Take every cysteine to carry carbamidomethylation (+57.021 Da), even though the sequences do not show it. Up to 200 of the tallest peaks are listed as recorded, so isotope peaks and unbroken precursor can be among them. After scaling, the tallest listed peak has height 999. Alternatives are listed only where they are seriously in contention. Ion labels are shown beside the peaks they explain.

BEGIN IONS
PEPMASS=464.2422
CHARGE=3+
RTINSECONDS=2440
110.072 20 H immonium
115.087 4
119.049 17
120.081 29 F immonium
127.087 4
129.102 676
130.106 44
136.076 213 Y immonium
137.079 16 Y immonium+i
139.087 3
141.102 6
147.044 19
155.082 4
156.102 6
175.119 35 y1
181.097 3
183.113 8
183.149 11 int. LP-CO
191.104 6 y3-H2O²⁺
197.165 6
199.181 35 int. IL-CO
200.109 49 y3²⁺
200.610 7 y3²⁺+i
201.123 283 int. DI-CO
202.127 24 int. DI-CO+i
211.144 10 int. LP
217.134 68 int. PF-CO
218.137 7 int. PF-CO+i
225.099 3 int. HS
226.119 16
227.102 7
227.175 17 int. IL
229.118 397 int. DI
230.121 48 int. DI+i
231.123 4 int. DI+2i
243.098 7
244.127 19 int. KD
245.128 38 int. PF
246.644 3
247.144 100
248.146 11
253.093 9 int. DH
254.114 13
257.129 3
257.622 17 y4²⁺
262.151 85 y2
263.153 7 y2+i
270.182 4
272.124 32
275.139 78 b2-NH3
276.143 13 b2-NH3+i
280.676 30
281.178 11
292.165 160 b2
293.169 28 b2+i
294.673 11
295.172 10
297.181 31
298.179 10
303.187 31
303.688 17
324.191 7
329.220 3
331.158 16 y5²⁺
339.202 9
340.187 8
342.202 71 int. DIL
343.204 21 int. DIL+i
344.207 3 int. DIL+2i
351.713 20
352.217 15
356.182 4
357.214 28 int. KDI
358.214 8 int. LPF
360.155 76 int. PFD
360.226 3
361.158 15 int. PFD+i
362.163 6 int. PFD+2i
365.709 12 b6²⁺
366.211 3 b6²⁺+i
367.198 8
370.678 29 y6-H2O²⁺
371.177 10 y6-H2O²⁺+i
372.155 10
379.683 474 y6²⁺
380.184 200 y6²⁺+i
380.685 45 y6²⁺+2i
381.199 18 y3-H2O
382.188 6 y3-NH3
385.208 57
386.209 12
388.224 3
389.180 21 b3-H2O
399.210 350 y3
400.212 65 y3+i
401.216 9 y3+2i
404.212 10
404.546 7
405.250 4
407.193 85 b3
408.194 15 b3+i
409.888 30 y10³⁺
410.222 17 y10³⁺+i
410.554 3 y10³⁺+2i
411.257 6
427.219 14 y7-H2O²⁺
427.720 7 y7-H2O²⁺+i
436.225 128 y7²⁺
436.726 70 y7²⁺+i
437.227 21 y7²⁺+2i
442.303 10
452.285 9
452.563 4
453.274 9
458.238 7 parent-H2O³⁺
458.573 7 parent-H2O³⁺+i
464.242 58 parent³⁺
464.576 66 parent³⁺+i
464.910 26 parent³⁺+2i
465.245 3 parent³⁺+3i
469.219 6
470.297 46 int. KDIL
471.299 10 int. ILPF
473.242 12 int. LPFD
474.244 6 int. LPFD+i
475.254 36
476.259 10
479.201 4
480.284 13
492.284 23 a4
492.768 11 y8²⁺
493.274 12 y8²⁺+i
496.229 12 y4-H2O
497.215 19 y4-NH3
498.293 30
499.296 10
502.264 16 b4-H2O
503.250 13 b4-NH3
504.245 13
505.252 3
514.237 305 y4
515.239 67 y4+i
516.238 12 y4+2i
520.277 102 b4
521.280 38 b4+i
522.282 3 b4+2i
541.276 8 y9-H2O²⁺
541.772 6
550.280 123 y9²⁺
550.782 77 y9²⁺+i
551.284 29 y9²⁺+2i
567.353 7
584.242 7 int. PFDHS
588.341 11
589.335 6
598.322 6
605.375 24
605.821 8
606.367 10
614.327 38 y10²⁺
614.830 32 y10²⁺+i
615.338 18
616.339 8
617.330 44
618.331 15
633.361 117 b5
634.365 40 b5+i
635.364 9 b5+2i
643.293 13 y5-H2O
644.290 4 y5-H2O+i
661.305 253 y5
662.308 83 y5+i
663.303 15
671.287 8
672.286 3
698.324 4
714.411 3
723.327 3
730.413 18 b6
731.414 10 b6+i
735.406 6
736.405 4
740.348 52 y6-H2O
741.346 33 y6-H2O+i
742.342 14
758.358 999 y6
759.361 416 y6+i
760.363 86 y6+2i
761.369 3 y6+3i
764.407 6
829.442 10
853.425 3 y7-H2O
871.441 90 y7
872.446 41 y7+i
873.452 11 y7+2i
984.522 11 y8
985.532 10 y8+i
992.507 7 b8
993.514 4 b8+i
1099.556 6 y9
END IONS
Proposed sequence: YKDILPFDHSR
How sure: fair
Lower-ranked matches: YKN[Deamidated]ILPFDHSR - speculative
Measured neutral mass: 1389.705 Da

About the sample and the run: Material from Homo sapiens was analysed. Proteolysis: trypsin. Note that fragmentation was by HCD.